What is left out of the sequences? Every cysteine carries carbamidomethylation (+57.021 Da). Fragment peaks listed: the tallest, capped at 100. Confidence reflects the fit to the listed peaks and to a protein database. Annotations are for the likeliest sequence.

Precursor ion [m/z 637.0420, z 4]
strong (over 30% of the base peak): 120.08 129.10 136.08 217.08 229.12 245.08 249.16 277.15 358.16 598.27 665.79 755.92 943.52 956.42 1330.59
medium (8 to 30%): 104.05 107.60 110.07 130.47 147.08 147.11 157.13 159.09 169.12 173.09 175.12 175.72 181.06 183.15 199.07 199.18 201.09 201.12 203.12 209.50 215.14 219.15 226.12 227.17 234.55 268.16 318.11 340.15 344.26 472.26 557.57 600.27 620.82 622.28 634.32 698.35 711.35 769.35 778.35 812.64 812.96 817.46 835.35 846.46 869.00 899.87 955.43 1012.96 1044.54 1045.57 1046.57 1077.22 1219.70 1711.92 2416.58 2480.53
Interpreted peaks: [(175.12, "y1"), (598.27, "y5"), (711.35, "y6"), (1330.59, "y11"), (665.79, "y11^2"), (835.35, "y14^2"), (899.87, "y15^2"), (956.42, "y16^2"), (1012.96, "y17^2"), (245.08, "b2"), (358.16, "b3"), (340.15, "b3-H2O"), (217.08, "a2"), (199.18, "int IL-CO"), (226.12, "int PQ"), (227.17, "int IL"), (249.16, "int LY-CO"), (277.15, "int LY"), (110.07, "H immonium"), (120.08, "F immonium"), (136.08, "Y immonium")]
Best match: DELYILEDSHPQCSFIGHNDR
ID confidence: near certain, 99%
Modifications: only the fixed ones | Calculated mass: 2544.1340 Da | Error: +1.9 ppm | Explained intensity: 51% | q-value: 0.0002 | Neutral mass: 2544.139 Da

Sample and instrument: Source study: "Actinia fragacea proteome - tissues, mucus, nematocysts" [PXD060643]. The biological material was derived from Actinia fragacea. Experimental condition: extract: SDT buffer protein extract, trypsin digest. Digestion protease: trypsin. Instrument for these spectra: Q Exactive HF.